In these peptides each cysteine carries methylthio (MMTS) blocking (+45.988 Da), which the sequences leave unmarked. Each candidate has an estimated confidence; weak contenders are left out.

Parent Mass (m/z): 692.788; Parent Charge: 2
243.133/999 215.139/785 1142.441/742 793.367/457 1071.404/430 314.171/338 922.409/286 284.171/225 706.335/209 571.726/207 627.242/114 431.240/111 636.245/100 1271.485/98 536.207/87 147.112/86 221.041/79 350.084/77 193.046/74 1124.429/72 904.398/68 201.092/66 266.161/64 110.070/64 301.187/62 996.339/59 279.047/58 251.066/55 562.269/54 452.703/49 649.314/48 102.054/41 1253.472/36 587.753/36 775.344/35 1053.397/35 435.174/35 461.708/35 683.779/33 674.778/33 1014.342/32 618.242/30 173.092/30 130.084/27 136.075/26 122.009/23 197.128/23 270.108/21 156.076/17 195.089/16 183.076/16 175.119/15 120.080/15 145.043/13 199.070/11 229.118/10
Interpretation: LEACESGSMFHK, very high
Formula: C57H89N15O19S3
Share of listed intensity explained: 89%
Backbone bonds with an ion: 10 of 11
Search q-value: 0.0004
Ion assignments: 102.05: E immonium; 110.07: H immonium; 120.08: F immonium; 147.11: y1; 193.05: int. AC-CO; 215.14: a2; 221.04: int. AC; 243.13: b2; 266.16: y2-H2O; 279.05: int. CE; 284.17: y2; 314.17: b3; 350.08: int. EAC; 431.24: y3; 452.70: y8-H2O++; 461.71: y8++; 536.21: y9++; 571.73: y10++; 627.24: y11-H2O++; 636.25: y11++; 649.31: y5; 683.78: prec-H2O++; 706.34: y6; 793.37: y7; 904.40: y8-H2O; 922.41: y8; 1053.40: y9-H2O; 1071.40: y9; 1124.43: y10-H2O; 1142.44: y10; 1253.47: y11-H2O; 1271.49: y11

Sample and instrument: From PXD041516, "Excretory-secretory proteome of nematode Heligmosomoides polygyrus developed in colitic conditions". Species sampled: Heligmosomoides polygyrus bakeri. The digesting enzyme was trypsin. The instrument in this experiment was LTQ Orbitrap Elite.